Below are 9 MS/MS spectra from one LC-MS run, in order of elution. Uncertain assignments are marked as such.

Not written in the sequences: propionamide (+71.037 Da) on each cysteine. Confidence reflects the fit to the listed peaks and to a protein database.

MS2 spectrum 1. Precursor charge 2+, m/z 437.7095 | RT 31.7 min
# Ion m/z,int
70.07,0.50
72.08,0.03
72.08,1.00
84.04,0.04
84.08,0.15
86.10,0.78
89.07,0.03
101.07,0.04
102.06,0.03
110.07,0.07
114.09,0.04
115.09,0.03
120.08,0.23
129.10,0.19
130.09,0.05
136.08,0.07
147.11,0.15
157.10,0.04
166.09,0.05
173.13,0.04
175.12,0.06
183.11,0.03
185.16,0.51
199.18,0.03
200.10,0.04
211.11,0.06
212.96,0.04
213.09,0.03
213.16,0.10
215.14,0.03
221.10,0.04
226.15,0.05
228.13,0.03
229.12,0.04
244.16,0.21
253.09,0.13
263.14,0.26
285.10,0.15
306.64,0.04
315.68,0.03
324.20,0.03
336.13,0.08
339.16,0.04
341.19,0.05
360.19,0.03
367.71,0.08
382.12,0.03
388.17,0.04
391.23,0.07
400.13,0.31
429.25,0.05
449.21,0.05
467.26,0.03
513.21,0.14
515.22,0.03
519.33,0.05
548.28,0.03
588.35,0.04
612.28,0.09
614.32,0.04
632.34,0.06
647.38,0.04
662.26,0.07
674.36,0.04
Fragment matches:
  72.08 imm(V)
  86.10 imm(L/I)
  185.16 a2
  70.07 imm(P)
  400.13 internal M(ox)HD
  263.14 y2
  120.08 imm(F)
  285.10 internal M(ox)H
  513.21 internal IM(ox)HD
  253.09 internal HD
  213.16 b2
  612.28 b5
  110.07 imm(H)
  662.26 y5
  166.09 y1
  388.17 y6++
  306.64 b5++
  548.28 b5-CH4SO
  515.22 y4
  213.09 internal DP
  360.19 b3
Assignment: VIM(ox)HDPF
Match probability: 45%
Other possibilities: another sequence or form, probability 55%

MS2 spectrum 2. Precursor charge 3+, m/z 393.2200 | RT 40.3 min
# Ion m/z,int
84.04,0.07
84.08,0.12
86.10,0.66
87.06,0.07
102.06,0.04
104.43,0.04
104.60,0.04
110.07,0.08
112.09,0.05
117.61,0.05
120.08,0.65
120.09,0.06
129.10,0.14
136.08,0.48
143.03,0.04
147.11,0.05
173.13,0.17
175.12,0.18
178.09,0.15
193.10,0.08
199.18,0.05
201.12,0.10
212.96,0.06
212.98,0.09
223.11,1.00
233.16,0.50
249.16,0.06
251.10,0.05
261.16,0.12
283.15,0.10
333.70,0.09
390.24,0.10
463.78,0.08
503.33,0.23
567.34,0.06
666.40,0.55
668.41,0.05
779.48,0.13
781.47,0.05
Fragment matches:
  223.11 a2
  86.10 imm(L/I)
  120.08 imm(F)
  666.40 y5
  233.16 internal FL-CO
  136.08 imm(Y)
  503.33 y4
  175.12 y1
  779.48 y6
  84.08 imm(K-NH3)
  261.16 internal FL
  390.24 y6++
  333.70 y5++
  463.78 y7++
  251.10 b2
  112.09 imm(R-NH3)
Assignment: SYFLYSKLR at M+1
Match probability: 99%
Molecular formula: C57H85N13O14 | Matched intensity: 75% | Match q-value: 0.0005 | Order taken from the database: S1-Y2, S6-L8

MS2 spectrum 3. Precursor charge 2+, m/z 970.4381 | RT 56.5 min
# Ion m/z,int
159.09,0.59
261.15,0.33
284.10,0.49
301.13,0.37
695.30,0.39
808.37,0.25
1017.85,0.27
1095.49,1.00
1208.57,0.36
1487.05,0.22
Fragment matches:
  1095.49 y9
  159.09 imm(W)
  284.10 b2-NH3
  695.30 y5
  301.13 b2
  1208.57 y10
  261.15 y2
  808.37 y6
Assignment: WNTDNTLGTEISW(diox)ENK
Match probability: 40%
Other possibilities: another sequence or form, probability 60%

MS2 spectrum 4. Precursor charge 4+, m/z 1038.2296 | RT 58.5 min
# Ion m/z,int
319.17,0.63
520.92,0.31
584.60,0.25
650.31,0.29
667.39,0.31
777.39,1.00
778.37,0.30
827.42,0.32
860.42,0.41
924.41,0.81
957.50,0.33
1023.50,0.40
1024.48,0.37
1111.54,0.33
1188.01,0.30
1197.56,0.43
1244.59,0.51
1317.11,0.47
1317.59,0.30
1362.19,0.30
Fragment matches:
  777.39 y8
  924.41 y9
  319.17 y3
  1317.11 b24++
  1197.56 y12
  860.42 y9-CH4SO
  1023.50 y10
  827.42 b7
Assignment: ELKEQAQPVSLDDEAPHGPESDLFSETSSVM(ox)SGSNLSGR at M+3
Match probability: 55%
Other possibilities: another sequence or form, probability 45%

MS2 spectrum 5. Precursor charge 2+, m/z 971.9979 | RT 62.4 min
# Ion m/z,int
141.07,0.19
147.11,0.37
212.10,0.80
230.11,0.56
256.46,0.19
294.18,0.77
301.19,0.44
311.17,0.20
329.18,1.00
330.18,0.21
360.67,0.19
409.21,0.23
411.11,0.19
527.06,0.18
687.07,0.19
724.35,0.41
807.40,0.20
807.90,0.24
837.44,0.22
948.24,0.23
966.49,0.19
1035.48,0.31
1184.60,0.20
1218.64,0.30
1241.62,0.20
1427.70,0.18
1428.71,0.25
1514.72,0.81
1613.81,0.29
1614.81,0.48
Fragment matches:
  329.18 b4
  1514.72 y13
  212.10 b3-H2O
  294.18 y2
  230.11 b3
  1614.81 y14 isotope
  301.19 a4
  724.35 y6
  147.11 y1
  1218.64 b12
  1613.81 y14
  1428.71 y12 isotope
  807.90 y14++ isotope
  409.21 y3
  837.44 y7
  807.40 y14++
  311.17 b4-H2O
  141.07 b2-H2O
  966.49 y8
  1427.70 y12
Assignment: GTAVVSGEFKEISLDDFK at M+1
Match probability: 99%
Molecular formula: C87H136N20O30 | Matched intensity: 80% | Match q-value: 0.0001 | Order taken from the database: G1-A3, G7-K10, S13-D15

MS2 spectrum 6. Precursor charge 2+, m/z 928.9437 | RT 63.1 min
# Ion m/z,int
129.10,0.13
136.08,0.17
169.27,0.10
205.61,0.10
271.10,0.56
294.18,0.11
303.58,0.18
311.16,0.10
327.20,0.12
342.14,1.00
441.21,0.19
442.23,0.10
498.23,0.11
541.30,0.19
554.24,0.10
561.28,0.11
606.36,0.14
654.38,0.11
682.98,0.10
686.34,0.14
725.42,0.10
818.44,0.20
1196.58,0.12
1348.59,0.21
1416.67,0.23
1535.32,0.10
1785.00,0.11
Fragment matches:
  342.14 b4
  271.10 b3
  1416.67 y12
  818.44 y7
  441.21 b5
  136.08 imm(Y)
  606.36 y5
  129.10 y1-H2O
  1196.58 y10
  498.23 b6
  294.18 y2
Assignment: (fo)-GANAVGYTNYPDNVVFK
Match probability: 90%
Molecular formula: C84H121N21O27 | Precursor mass error: -0.7 ppm | Matched intensity: 60% | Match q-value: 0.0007 | Order taken from the database: G1-N3, T8-Y10, P11-D12, N13-V15, F16-K17

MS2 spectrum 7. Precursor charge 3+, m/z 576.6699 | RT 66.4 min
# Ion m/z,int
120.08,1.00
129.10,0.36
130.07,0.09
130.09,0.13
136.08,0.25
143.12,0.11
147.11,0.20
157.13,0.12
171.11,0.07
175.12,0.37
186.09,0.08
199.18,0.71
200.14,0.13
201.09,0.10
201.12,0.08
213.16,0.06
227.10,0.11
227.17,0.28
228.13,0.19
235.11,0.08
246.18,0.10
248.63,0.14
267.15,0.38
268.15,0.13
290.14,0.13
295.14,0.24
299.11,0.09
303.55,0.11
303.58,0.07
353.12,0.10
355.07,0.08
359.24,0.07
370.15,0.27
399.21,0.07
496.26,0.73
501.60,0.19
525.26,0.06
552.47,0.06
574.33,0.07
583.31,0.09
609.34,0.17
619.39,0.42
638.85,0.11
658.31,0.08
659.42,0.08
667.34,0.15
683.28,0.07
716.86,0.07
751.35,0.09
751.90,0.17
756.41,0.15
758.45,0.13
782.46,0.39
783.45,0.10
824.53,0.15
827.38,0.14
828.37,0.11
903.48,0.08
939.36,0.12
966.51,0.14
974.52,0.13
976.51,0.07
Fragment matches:
  120.08 imm(F)
  496.26 y4
  175.12 y1
  609.34 y5
  824.53 b7
  756.41 y6
  248.63 y4++
  903.48 y7
  399.21 y3
Assignment: KVLLLEQFFLPHSR at M+1
Match probability: 85%
Other possibilities: another sequence or form, probability 15%
Molecular formula: C83H131N21O19 | Matched intensity: 26% | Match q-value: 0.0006 | Order taken from the database: K1-Q7, H12-S13

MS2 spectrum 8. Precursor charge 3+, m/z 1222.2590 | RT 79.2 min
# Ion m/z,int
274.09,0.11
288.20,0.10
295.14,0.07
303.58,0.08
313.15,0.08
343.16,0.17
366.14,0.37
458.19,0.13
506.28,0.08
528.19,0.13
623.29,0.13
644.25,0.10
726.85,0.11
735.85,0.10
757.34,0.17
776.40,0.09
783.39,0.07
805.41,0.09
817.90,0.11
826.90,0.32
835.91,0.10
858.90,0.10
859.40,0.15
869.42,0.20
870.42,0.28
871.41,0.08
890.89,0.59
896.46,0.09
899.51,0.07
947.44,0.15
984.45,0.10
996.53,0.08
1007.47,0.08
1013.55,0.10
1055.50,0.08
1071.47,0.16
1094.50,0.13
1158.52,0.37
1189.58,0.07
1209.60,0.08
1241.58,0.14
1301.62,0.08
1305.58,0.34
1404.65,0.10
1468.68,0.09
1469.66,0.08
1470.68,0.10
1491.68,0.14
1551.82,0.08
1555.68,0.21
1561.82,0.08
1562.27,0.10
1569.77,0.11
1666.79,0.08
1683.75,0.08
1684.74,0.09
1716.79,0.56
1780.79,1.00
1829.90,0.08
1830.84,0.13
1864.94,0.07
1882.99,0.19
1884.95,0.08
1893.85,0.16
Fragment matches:
  1780.79 y16
  890.89 y16++
  1716.79 y16-CH4SO
  1158.52 y10
  1305.58 y11
  826.90 b16-H2O++
  870.42 b8
  1555.68 y13
  869.42 y7
  1882.99 b18
  343.16 b3
  757.34 b7
  1893.85 y17
  1071.47 y9
  859.40 y16-CH4SO++ isotope
  947.44 y17++
  1241.58 y11-CH4SO
  1491.68 y13-CH4SO
  1094.50 b11-H2O
  623.29 internal PGASYF
  458.19 b4
  726.85 b14-H2O++
  1569.77 b15
  858.90 y16-CH4SO++
  644.25 b6
  735.85 b14++
  1404.65 y12-CH4SO
  984.45 b9
  288.20 y2
  835.91 b16++
  1470.68 b14
  776.40 b15-H2O++
  1684.74 y15 isotope
  506.28 y4
  1055.50 b10
  1683.75 y15
  313.15 internal PGAS
  1007.47 y9-CH4SO
  1864.94 b18-H2O
Assignment: NEVDADLINAGKETVTVLPGASYFSSDESFAM(ox)IR at M+2
Match probability: 99%
Molecular formula: C159H248N40O57S | Matched intensity: 75% | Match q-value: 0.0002 | Order taken from the database: N1-V3, A5-D6, G11-T14, G20-A21, S22-Y23, S26-D27, E28-F30, A31-M32, I33-R34

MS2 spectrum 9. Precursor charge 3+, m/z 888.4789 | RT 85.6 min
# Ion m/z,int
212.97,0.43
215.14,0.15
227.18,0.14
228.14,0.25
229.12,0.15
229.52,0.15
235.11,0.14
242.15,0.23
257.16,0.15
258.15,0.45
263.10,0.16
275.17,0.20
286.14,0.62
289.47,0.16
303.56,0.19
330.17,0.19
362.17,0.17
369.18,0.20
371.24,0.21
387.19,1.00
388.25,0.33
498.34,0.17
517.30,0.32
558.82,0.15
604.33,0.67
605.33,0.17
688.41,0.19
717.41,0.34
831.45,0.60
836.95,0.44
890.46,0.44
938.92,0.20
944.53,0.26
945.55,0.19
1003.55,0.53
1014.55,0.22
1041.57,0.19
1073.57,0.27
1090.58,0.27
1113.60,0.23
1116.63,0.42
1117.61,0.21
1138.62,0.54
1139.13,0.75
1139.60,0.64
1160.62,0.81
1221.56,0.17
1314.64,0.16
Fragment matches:
  387.19 b4
  1160.62 y10
  604.33 y5
  286.14 b3
  831.45 y7
  1138.62 y21++
  258.15 a3
  717.41 y6
  388.25 y3
  517.30 y4
  1073.57 y9
  944.53 y8
  228.14 internal LN
  242.15 internal IQ
  275.17 y2
  369.18 b4-H2O
  1041.57 y19++
  215.14 internal LT
  229.12 internal DL
  257.16 y2-H2O
  227.18 internal LL
Assignment: DGLTPPPPSLVSDLLSELNISEIQK at M+1
Match probability: 99%
Molecular formula: C118H196N28O41 | Matched intensity: 52% | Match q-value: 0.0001 | Order taken from the database: D1-L3, P7-L15, Q24-K25

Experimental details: Species: Bos taurus. Conditions of this sample: strain: German Holstein; material: kidney cortex and medulla; medium: total mixed ration, 15% crude protein. The sample was digested using trypsin. The mass spectrometer was Q Exactive HF.